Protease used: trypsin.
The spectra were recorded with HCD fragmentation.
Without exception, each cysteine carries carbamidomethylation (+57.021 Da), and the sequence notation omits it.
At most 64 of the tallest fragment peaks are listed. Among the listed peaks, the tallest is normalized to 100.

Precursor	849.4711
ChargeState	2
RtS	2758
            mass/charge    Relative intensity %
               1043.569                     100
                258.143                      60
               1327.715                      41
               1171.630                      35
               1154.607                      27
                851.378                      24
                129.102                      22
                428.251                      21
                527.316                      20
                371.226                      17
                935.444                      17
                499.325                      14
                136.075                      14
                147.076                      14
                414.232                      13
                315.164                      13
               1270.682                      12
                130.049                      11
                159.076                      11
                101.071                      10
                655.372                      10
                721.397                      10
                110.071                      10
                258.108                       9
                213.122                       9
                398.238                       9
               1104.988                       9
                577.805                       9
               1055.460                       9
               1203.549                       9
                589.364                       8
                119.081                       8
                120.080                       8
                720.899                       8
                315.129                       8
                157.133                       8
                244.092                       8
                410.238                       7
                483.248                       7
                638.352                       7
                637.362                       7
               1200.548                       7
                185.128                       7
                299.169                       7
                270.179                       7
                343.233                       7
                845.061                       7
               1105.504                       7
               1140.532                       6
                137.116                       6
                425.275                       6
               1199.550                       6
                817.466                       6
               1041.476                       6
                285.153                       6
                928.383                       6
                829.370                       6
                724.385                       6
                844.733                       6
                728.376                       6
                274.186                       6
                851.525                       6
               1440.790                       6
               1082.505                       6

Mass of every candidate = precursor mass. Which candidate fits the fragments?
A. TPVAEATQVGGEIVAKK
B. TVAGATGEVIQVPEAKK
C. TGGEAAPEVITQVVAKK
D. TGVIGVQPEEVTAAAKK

The answer is TGVIGVQPEEVTAAAKK, option D.

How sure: 0.99
Fragment annotation: 589.364 -> y6; 817.466 -> y8; 1043.569 -> y10; 1171.630 -> y11; 1270.682 -> y12; 1327.715 -> y13; 1440.790 -> y14; 720.899 -> y14²⁺; 159.076 -> b2; 258.143 -> b3; 371.226 -> b4; 428.251 -> b5; 527.316 -> b6; 655.372 -> b7; 129.102 -> y1-H2O; 1154.607 -> y11-NH3; 577.805 -> y11-NH3²⁺; 410.238 -> b5-H2O; 637.362 -> b7-H2O; 638.352 -> b7-NH3; 343.233 -> a4; 499.325 -> a6; 270.179 -> GVI internal; 285.153 -> GVQ internal; 315.164 -> TAAA internal; 398.238 -> IGVQ internal; 101.071 -> immonium Q; 721.397 -> y14²⁺+i